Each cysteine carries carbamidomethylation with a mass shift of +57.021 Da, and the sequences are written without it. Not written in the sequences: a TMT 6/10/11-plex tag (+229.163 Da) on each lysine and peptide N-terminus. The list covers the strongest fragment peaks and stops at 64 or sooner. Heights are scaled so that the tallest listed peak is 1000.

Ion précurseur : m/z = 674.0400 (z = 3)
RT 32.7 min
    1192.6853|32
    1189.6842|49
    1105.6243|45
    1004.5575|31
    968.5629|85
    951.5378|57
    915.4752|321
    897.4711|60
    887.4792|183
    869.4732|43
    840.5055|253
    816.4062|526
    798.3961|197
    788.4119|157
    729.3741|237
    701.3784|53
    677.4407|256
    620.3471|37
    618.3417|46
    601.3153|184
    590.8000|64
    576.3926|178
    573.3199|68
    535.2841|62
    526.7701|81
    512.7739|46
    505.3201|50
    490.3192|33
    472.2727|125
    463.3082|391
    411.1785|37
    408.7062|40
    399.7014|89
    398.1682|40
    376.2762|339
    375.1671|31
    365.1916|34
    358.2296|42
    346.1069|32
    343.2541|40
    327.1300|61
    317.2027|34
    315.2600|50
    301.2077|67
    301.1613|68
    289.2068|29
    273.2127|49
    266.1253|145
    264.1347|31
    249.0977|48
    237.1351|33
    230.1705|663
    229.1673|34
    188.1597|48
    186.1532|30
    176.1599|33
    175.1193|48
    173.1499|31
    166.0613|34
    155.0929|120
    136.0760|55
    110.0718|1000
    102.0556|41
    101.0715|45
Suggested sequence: AGNEQSVHQYTISK (0.90)
PTMs: only the fixed ones | Mass error: +9.4 ppm | Matched intensity: 81% | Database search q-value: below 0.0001 | Source protein: Nebulin-related-anchoring protein (Nrap, Q80XB4) | Residues whose order the peaks leave open: none
Interpreted peaks: imm H at 110.0718; cleaved tag at 230.1705; b6 at 816.4062; y2 at 463.3082; y1 at 376.2762; b7 at 915.4752; y4 at 677.4407; y5 at 840.5055; b5 at 729.3741; b6-18 at 798.3961; b4 at 601.3153; a7 at 887.4792; y3 at 576.3926; a6 at 788.4119; internal-HQ at 266.1253; b3 at 472.2727; y6 at 968.5629; b8^2 at 526.7701; a4 at 573.3199; b1 at 301.2077; b9^2 at 590.8000; b7-18 at 897.4711; y6-17 at 951.5378; imm Y at 136.0760; a5 at 701.3784; a1 at 273.2127; imm Q at 101.0715; y7 at 1105.6243; b2 at 358.2296; imm E at 102.0556; internal-VHQ at 365.1916; internal-VH at 237.1351

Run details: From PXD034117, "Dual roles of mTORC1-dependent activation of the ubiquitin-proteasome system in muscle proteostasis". Organism of origin: Mus musculus. Recorded for this sample: material: skeletal muscle. The digestion used trypsin. Instrument: Q Exactive HF.